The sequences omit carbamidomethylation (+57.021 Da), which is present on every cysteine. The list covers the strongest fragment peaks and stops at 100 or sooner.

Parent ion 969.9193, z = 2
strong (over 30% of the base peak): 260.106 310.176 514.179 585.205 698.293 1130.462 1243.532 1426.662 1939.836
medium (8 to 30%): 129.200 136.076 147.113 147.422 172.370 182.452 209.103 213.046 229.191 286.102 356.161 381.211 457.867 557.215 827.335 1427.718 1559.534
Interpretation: DCTHALELNCDSAAAYK, probability 0.90
Monoisotopic mass: 1937.8248 Da
Precursor mass error: -0.4 ppm
Matched intensity: 35%
Cleavages seen: 7 of 16
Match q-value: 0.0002
Protein match: STI1 domain-containing protein (LOC113497270, A0A7E5VWR0)
Protein positions: 177-193
Organism: Trichoplusia ni
Measured neutral mass: 1937.824 Da
Explained peaks: 136.076 (Imm-Y) | 147.113 (y1) | 310.176 (y2) | 381.211 (y3) | 514.179 (b4) | 557.215 (a5) | 585.205 (b5) | 698.293 (b6) | 827.335 (b7)

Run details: The study's record names Spodoptera frugiperda and Trichoplusia ni. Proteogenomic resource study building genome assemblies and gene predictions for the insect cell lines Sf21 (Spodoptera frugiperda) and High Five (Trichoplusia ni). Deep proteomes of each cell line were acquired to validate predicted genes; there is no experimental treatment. Sample conditions: strain: High Five; material: cells; extract: tryptic peptides, high pH reversed-phase prefractionated; method: MaxQuant Andromeda peak list, HCD FTMS. Proteolysis: trypsin. Note that fragments of known charge are reported as if singly charged.